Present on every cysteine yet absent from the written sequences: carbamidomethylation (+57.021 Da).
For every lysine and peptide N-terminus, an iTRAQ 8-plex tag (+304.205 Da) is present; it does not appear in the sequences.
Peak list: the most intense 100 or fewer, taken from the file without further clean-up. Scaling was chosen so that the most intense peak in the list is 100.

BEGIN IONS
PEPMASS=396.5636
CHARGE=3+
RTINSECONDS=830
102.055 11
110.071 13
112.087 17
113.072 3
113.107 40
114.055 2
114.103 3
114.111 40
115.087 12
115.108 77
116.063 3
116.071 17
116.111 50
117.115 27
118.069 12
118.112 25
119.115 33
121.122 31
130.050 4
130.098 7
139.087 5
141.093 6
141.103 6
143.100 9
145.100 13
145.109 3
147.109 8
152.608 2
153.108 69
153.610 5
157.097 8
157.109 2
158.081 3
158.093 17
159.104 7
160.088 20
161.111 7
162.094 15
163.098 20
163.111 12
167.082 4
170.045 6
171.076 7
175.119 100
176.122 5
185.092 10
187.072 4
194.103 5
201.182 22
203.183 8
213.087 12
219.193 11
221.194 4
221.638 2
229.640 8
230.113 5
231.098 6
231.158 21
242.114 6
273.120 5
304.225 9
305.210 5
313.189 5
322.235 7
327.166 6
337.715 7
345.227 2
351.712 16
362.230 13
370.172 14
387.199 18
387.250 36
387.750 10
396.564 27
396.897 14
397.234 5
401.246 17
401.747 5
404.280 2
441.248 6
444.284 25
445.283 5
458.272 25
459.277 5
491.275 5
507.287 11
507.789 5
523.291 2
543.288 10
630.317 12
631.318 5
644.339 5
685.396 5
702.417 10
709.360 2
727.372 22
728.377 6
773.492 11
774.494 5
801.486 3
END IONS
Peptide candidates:
* RPSGVPDR (prob. 99%)
Elemental formula: C43[13C]7H86N17[15N]O15; Precursor mass error: -3.0 ppm; Cleavages seen: 6 of 7; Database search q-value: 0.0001; Measured neutral mass: 1186.669 Da; Residues whose order the peaks leave open: P6-D7
Peak identities: 175.119 (y1 +R), 387.199 (y3 +PD), 194.103 (y3^2), 543.288 (y5 +GV), 630.317 (y6 +S), 727.372 (y7 +P), 231.158 (b1^2 +R), 702.417 (b4 +PSG), 351.712 (b4^2), 801.486 (b5 +V), 401.246 (b5^2), 507.287 (b7^2 +PD), 157.109 (y1-H2O), 158.093 (y1-NH3), 273.120 (y2-NH3), 370.172 (y3-NH3), 709.360 (y7-H2O), 685.396 (b4-NH3), 773.492 (a5), 396.564 (precursor^3), 242.114 (internal-PSG), 112.087 (imm R-NH3), 305.210 (whole tag), 113.107 (reporter), 114.103 (reporter), 114.111 (reporter), 115.108 (reporter), 116.111 (reporter), 117.115 (reporter), 118.112 (reporter), 119.115 (reporter), 121.122 (reporter), 176.122 (y1+i), 396.897 (precursor^3+i), 397.234 (precursor^3+2i), 401.747 (b5^2+i), 507.789 (b7^2+i), 631.318 (y6+i), 728.377 (y7+i), 774.494 (a5+i)

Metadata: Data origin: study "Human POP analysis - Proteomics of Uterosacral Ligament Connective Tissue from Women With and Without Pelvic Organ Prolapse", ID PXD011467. Species of origin: Homo sapiens. Conditions of this sample: material: uterosacral ligament connective tissue. The proteins had been digested by trypsin. The measurements were made on Q Exactive.